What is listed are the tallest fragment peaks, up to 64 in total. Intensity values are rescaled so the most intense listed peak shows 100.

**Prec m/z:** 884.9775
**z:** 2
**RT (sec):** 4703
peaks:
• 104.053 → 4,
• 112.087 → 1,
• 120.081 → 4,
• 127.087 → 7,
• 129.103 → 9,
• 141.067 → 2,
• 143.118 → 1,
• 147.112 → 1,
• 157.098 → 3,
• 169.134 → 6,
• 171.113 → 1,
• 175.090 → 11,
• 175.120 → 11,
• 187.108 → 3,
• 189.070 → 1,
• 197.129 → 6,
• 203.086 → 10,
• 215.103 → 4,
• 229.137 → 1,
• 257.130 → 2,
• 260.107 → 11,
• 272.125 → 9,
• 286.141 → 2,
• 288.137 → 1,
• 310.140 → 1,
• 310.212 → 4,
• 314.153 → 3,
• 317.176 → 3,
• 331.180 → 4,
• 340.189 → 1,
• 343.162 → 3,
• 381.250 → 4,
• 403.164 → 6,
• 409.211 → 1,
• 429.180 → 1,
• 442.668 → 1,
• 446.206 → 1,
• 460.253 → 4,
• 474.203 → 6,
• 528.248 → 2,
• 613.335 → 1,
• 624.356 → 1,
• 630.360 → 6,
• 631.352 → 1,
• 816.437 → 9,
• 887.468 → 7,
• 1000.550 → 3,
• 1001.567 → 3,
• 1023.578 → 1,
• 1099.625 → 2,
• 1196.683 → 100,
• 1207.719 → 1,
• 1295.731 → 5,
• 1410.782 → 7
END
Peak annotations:
- y11, 1196.683
- y1, 175.120
- a2, 175.090
- b3, 260.107
- b2, 203.086
- internal GV-28, 129.103
- y7, 816.437
- internal GVD, 272.125
- y8, 887.468
- y13, 1410.782
- internal VP, 197.129
- b5, 474.203
- internal VP-28, 169.134
- y6, 630.360
- internal MGVD, 403.164
- internal PVL, 310.212
- internal PVLA, 381.250
- y4, 460.253
- internal VD, 215.103
- M immonium, 104.053
- internal VD-28, 187.108
- y9, 1000.550
- internal GV, 157.098
- internal GID, 286.141
- y10, 1099.625
- internal MGV, 288.137
- internal GI-28, 143.118
- internal MG, 189.070
- internal PVLAWG, 624.356
- a5, 446.206
- internal GI, 171.113
- y6-17, 613.335
- R-17 immonium, 112.087
Matches:
* AMGVDVPVLAWGIGIDR: firm
Modified residues: none
Backbone bonds with an ion: 12 of 16
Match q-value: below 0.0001
Protein match: phenylalanine--tRNA ligase (pheS, A0A0B7GVG9)
Location: 473-489
Measured neutral mass: 1767.940 Da
Stretches of unproven order: A1-M2, G12-I13, G14-D16

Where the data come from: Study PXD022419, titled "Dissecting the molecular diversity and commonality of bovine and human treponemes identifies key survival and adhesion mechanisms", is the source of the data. Experimental condition: material: cell pellet. Proteolytic enzyme: trypsin. What were the spectra measured on? Q Exactive.